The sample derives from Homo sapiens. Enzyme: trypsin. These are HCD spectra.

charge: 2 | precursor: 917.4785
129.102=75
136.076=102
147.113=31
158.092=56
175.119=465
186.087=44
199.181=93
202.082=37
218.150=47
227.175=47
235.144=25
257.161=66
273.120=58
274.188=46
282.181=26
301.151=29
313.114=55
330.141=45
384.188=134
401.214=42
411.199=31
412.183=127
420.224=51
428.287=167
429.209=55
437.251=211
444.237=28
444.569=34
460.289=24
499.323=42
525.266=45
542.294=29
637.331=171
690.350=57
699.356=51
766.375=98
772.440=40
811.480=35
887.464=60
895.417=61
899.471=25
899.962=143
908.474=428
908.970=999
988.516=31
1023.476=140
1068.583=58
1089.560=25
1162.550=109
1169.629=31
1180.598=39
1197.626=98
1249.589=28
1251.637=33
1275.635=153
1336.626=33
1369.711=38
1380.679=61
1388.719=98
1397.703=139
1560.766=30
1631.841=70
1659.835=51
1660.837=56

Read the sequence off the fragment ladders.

Precursor record: m/z 917.4785 | charge 2+ | neutral mass 1832.942 Da.

y series, read from the C-terminus, beginning at water plus a proton (19.018):
y1 175.119: +156.101 = R
y2 274.188: +99.069 = V
y3 437.251: +163.063 = Y
y5 637.331: +200.080 = a gap, perhaps A + E
y6 766.375: +129.044 = E
y7 895.417: +129.042 = E
y8 1023.476: +128.059 = Q
Last y -> MH+ (whole peptide): 810.47 = a gap, not read here

b series, N-terminal residue first, counted from a proton (1.007):
b2 186.087: +185.080 = a gap, perhaps A + N, or G + Q
b3 273.120: +87.033 = S
b4 330.141: +57.021 = G
b5 429.209: +99.068 = V
b6 542.294: +113.085 = L/I
b8 811.480: +269.186 = a gap, perhaps L/I + R
b10 1068.583: +257.103 = a gap, perhaps A + W, or C(+57.02) + P, or E + Q
b11 1197.626: +129.043 = E
b13 1397.703: +200.077 = a gap, perhaps A + E
b14 1560.766: +163.063 = Y
b15 1659.835: +99.069 = V
MH+ minus water minus the last b ion: 156.10 = R

The steps fix [185.080 Da]SGVL[269.186 Da]QEE[200.077 Da]YVR, where a mass stands for residues that they leave open. L = Leu or Ile.

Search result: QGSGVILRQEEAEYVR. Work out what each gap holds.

Gap 185.080 -> QG (185.080)
Gap 269.186 -> LR (269.185)
Gap 200.077 -> AE (200.080)
The peptide's calculated mass is 1832.938 Da.

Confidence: very high, 99%
Matched peaks: 136.08: Y immonium | 158.09: a2+ | 175.12: y1+ | 186.09: b2+ | 199.18: int(IL-CO) | 202.08: int(GSG) | 227.18: int(IL) | 257.16: y2-NH3+ | 273.12: b3+ | 274.19: y2+ | 301.15: int(GSGV) | 313.11: b4-NH3+ | 330.14: b4+ | 401.21: a5+ | 411.20: b5-H2O+ | 412.18: b5-NH3+ | 420.22: y3-NH3+ | 429.21: b5+ | 437.25: y3+ | 525.27: b6-NH3+ | 542.29: b6+ | 637.33: y5+ | 690.35: b13-H2O++ | 699.36: b13++ | 766.38: y6+ | 811.48: b8+ | 895.42: y7+ | 908.47: p-H2O++ | 908.97: p-NH3++ | 1023.48: y8+ | 1068.58: b10+ | 1162.55: y9-NH3+ | 1169.63: a11+ | 1180.60: b11-NH3+ | 1197.63: b11+ | 1251.64: b12-NH3+ | 1275.64: y10-NH3+ | 1369.71: a13+ | 1380.68: b13-NH3+ | 1388.72: y11-NH3+ | 1397.70: b13+ | 1560.77: b14+ | 1631.84: y14-NH3+ | 1659.84: b15+ | 1660.84: b15+ 13C